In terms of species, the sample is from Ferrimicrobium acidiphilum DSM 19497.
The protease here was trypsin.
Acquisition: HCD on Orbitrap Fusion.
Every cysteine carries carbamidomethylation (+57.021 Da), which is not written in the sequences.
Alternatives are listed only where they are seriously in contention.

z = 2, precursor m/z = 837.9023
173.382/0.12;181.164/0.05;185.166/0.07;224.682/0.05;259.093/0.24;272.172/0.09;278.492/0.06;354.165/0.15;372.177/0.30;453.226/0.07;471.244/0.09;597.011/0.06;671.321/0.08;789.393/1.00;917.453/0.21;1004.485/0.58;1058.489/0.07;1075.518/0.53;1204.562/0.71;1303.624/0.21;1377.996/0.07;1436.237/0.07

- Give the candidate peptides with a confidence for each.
  EELVEASQPYEQPR (prob. 99%)

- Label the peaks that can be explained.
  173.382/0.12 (unassigned);181.164/0.05 (unassigned);185.166/0.07 (unassigned);224.682/0.05 (unassigned);259.093/0.24 (b2);272.172/0.09 (y2);278.492/0.06 (unassigned);354.165/0.15 (b3-H2O);372.177/0.30 (b3);453.226/0.07 (unassigned);471.244/0.09 (b4);597.011/0.06 (unassigned);671.321/0.08 (b6);789.393/1.00 (y6);917.453/0.21 (y7);1004.485/0.58 (y8);1058.489/0.07 (y9-NH3);1075.518/0.53 (y9);1204.562/0.71 (y10);1303.624/0.21 (y11);1377.996/0.07 (unassigned);1436.237/0.07 (unassigned)

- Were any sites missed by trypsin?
  No missed cleavages.

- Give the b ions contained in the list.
  b2, b3, b4 and b6.

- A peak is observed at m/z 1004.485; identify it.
  m/z 1004.485 is y8: the last 8 residues (SQPYEQPR), charge 1+.